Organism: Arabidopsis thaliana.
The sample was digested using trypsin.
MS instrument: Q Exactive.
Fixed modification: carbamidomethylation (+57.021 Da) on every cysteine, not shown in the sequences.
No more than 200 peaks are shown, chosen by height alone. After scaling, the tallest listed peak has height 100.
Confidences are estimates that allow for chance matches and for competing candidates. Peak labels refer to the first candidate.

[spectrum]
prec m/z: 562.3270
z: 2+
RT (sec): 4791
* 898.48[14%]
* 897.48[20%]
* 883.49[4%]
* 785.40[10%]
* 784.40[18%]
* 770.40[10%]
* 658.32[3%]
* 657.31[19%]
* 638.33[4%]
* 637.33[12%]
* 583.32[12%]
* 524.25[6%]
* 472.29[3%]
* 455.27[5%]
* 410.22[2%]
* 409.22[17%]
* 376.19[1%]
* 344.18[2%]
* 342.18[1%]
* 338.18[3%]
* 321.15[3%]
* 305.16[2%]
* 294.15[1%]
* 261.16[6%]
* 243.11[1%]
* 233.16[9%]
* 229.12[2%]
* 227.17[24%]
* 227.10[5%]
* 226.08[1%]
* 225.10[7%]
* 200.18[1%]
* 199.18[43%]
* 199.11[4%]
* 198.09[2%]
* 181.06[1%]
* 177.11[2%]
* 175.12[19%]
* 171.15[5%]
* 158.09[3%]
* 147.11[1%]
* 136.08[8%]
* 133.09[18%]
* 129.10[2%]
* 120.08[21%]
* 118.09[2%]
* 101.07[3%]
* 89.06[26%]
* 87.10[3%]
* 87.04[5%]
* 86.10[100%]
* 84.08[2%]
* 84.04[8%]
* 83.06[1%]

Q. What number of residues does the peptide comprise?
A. Its length is 9 residues.

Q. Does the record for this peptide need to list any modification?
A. No, none to report.

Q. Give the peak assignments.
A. 175.12 = y1 +R | 338.18 = y2 +Y | 409.22 = y3 +A | 524.25 = y4 +D | 637.33 = y5 +L | 784.40 = y6 +F | 897.48 = y7 +L | 227.17 = b2 +LL | 158.09 = y1-NH3 | 321.15 = y2-NH3 | 199.18 = a2 | 229.12 = internal-LD | 233.16 = internal-LF-CO | 261.16 = internal-LF | 376.19 = internal-FLD | 86.10 = imm L/I | 120.08 = imm F | 136.08 = imm Y | 87.10 = imm L/I 13C | 200.18 = a2 13C | 410.22 = y3 13C | 638.33 = y5 13C | 785.40 = y6 13C | 898.48 = y7 13C

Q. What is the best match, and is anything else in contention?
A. LLLFLDAYR (prob. 99%)